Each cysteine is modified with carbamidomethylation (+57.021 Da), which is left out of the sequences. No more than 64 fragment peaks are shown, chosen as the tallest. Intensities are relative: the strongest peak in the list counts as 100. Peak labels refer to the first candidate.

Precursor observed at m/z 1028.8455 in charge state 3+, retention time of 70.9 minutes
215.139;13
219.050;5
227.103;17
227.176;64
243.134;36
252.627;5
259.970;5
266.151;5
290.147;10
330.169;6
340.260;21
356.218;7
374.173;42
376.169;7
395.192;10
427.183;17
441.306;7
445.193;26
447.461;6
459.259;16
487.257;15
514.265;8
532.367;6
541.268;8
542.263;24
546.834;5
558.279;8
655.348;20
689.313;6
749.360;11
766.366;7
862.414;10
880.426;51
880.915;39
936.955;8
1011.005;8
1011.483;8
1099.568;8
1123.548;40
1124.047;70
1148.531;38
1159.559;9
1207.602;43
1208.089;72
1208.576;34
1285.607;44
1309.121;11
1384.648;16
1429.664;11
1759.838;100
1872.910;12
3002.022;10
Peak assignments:
- y2, 290.147
- y7, 862.414
- y10, 1148.531
- y11, 1285.607
- y12, 1384.648
- y13^2+, 766.366
- y15, 1759.838
- y15^2+, 880.426
- y16, 1872.910
- y16^2+, 936.955
- y19^2+, 1123.548
- y21^2+, 1207.602
- y25^2+, 1429.664
- b2, 227.176
- b3, 340.260
- internal LE-CO, 215.139
- internal PE, 227.103
- internal LE, 243.134
- internal PAP, 266.151
- internal LES, 330.169
- internal ILE, 356.218
- internal PEF, 374.173
- internal PMF, 376.169
- internal PAPE, 395.192
- internal LESD, 445.193
- internal PEFI, 487.257
- internal PAPEF, 542.263
- internal PAPEFI, 655.348
- y19^2+ iso1, 1124.047
Likeliest peptide: LILESDPAPEFIPMFVHGTQQIMAEDR 90%
Chemical formula: C138H214N34O42S2
Theoretical neutral mass: 3083.5096 Da
Error: +1.6 ppm
Matched intensity: 71%
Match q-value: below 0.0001
Protein's organism: Gibberella zeae
Order not fixed by the main ion series: E4-D6, P7-A8, P9-F11, P13-M14, G18-Q20, Q21-E25, D26-R27

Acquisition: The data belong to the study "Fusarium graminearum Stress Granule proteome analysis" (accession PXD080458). The biological source of the sample is Fusarium graminearum. The sample: extract: stress granule-enriched fraction. Proteins were proteolysed with trypsin. The measurements were made on Q Exactive.